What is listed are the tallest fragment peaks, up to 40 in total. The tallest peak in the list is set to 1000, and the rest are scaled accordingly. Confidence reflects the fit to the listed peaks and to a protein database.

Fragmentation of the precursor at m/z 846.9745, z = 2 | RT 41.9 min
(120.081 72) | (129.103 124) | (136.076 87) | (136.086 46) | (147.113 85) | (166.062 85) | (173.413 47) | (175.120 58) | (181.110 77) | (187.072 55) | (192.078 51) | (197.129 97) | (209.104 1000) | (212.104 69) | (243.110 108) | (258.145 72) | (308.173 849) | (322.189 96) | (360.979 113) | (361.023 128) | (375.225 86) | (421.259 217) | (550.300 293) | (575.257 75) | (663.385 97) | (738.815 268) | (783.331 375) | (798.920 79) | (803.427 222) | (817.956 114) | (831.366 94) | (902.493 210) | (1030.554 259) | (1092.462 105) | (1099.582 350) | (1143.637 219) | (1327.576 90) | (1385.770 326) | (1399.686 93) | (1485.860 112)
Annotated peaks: b2 at 209.104, b3 at 308.173, y13 at 1385.770, b5 at 550.300, y10 at 1030.554, y8 at 803.427, y11 at 1143.637, b4 at 421.259, y9 at 902.493, y1-H2O at 129.103, b6 at 663.385, y3 at 375.225, y1 at 147.113, a2 at 181.110, y2-H2O at 258.145
Assignment: AHVLEIQVNGGSIVEK 0.99
PTMs: none
Explained intensity: 59%
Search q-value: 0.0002
Taxon: Dictyostelium discoideum
Stretches of unproven order: A1-H2, N9-I13, V14-E15

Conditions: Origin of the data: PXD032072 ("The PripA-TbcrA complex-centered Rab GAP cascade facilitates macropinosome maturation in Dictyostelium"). Sample from Dictyostelium discoideum. The study identifies the PripA-TbcrA complex acting as a Rab GAP cascade during macropinosome maturation in Dictyostelium. Proteins bound to PripA-GFP were pulled down with anti-GFP beads, separated by SDS-PAGE, and each lane was cut into three slices for LC-MS/MS. The proteins had been digested by trypsin. Instrument: Q Exactive, HCD.